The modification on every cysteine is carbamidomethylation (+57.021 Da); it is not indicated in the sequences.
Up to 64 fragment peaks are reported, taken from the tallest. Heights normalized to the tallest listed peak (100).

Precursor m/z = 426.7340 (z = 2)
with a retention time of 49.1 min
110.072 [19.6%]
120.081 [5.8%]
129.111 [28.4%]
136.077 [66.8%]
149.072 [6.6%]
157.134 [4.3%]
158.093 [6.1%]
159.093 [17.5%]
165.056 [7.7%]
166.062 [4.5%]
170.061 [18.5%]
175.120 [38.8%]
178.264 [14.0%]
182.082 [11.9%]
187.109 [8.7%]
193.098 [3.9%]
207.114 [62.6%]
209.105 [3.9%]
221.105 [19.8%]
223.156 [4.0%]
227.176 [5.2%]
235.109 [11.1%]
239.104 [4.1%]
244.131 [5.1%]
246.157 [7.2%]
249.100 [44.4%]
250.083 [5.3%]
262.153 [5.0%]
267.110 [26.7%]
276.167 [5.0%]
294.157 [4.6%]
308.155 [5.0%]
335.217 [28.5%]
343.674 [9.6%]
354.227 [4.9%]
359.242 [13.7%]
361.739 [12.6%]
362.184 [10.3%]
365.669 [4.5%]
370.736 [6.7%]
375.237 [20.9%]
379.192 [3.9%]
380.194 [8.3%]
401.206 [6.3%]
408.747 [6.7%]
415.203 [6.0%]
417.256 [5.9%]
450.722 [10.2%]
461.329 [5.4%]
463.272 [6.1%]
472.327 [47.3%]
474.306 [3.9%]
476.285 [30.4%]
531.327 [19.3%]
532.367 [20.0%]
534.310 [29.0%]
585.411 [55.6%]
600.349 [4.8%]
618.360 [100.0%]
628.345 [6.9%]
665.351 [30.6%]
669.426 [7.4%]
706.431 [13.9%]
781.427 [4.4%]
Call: AYSGVLSR (99%)
Modified residues: none
Calculated mass: 851.4501 Da
Precursor error: +3.9 ppm
Intensity explained: 34%
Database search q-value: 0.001
From protein: Hypothetical conserved membrane protein (RHE_CH01503, Q2KA30)
Observed mass: 851.453 Da
Order not shown by the fragments: none
Explained peaks: y1+ +R 175.120 | y2+ +S 262.153 | y3+ +L 375.237 | y4+ +V 474.306 | y5+ +G 531.327 | y6+ +S 618.360 | y7+ +Y 781.427 | b2+ +AY 235.109 | y1-NH3+ 158.093 | y6-H2O+ 600.349 | a2+ 207.114 | SGV internal 244.131 | immonium Y 136.077

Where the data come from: The biological material was derived from Rhizobium etli CFN 42. The sample: strain: CFN42; material: bacteroids from root nodules; setting: symbiosis with Phaseolus vulgaris; time: 18 days post-inoculation. The proteins had been digested by trypsin. Peptides were fragmented with HCD and the spectra were recorded on LTQ.